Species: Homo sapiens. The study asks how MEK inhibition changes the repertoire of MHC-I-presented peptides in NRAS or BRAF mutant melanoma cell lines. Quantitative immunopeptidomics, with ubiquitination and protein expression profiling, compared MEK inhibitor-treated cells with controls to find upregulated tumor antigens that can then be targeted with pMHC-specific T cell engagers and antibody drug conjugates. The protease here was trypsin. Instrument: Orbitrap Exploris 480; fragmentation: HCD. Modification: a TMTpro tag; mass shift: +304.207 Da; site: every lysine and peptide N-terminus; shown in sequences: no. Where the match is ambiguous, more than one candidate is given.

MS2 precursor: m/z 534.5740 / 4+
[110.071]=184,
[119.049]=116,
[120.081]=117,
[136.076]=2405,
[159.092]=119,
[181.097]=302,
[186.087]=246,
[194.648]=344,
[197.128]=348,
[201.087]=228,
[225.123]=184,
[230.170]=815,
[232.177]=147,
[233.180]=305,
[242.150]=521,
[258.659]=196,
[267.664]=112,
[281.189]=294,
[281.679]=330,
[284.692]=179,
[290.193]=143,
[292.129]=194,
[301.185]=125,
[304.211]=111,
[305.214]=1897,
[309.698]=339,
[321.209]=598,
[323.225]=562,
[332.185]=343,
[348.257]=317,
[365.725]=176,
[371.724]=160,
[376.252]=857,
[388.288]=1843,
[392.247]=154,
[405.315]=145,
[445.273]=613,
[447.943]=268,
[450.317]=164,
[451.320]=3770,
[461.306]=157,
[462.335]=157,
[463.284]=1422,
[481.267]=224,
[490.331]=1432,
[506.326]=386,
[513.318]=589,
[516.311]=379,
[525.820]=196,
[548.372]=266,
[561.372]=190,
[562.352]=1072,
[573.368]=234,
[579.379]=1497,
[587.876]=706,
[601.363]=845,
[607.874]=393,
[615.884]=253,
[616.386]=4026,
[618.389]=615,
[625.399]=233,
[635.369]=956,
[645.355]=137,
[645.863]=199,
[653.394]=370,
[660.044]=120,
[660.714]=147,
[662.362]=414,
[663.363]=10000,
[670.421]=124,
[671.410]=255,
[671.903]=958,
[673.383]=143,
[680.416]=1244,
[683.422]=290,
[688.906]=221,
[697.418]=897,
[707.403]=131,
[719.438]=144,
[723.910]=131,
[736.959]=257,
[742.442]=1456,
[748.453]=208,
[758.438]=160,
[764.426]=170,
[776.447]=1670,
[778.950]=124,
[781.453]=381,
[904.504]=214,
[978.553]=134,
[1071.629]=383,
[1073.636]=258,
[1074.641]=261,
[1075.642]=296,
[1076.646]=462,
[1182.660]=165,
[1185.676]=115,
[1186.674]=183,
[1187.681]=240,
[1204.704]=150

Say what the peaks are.
451.320 = y1 | 579.379 = y2 | 290.193 = y2²⁺ | 742.442 = y3 | 371.724 = y3²⁺ | 587.876 = y4²⁺ | 616.386 = y5²⁺ | 680.416 = y6²⁺ | 736.959 = y7²⁺ | 376.252 = b1 | 463.284 = b2 | 663.363 = b4 | 776.447 = b5 | 904.504 = b6 | 697.418 = b8²⁺ | 778.950 = b9²⁺ | 561.372 = y2-H2O | 562.352 = y2-NH3 | 281.679 = y2-NH3²⁺ | 607.874 = y5-NH3²⁺ | 671.903 = y6-NH3²⁺ | 445.273 = b2-H2O | 516.311 = b3-H2O | 645.355 = b4-H2O | 758.438 = b5-H2O | 688.906 = b8-NH3²⁺ | 348.257 = a1 | 506.326 = a3 | 635.369 = a4 | 748.453 = a5 | 186.087 = internal QG | 201.087 = internal AE | 242.150 = internal LQ | 292.129 = internal YQ | 462.335 = internal GK-CO | 490.331 = internal GK | 618.389 = internal QGK | 653.394 = internal GKY | 781.453 = internal QGKY | 136.076 = imm. Y | 305.214 = cleaved tag

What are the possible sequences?
ASAELQGKYQK
Chance of being right: 99%
Alternatives: none

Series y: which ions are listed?
y1, y2, y3, y4, y5, y6 and y7.

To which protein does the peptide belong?
Protein phosphatase 1 regulatory subunit 21 (PPP1R21, Q6ZMI0), residues 2 to 12.

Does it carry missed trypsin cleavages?
After K8; 1 in total.